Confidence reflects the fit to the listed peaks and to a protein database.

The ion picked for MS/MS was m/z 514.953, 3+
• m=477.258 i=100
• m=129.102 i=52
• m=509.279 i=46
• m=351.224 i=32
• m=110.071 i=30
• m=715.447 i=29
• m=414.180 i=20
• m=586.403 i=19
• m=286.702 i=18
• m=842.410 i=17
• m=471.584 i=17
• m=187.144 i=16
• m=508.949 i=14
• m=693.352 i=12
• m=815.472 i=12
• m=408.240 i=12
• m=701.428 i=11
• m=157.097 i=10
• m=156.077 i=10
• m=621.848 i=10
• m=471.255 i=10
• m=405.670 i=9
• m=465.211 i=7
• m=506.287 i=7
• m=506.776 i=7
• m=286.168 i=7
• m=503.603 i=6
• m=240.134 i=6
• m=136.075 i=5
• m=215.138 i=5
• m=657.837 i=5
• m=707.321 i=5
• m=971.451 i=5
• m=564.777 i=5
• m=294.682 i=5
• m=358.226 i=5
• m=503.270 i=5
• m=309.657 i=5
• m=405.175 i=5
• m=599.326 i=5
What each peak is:
| m/z | ion |
|---|---|
| 509.279 | precursor-NH3^3 |
| 351.224 | y5^2 |
| 286.702 | y4^2 |
| 842.410 | b8 |
| 508.949 | precursor-H2O^3 |
| 621.848 | y10^2 |
| 971.451 | b9 |
| 599.326 | b6 |
First choice: SGRNALQDEKRRL
Confidence: 0.90
Modifications: none | Molecular formula: C62H111N25O21 | Calculated mass: 1541.8386 Da | Share of listed intensity explained: 24% | Bonds covered: 4 of 12 | From protein: Myosin-11 (MYH11, P35749) | Residues: 1722-1734 | Observed mass: 1541.837 Da | Order not fixed by the main ion series: S1-R3, N4-L6, Q7-D8, K10-L13

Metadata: Origin (species): Homo sapiens. Sample conditions: material: prefrontal cortex, sarkosyl-insoluble filament extract; clinical group: FTLD-TDP type C; extract: sarkosyl-insoluble, chymotrypsin digest; fraction: 2. Protease: chymotrypsin. Tandem mass spectra were obtained on Q Exactive Plus by means of HCD fragmentation.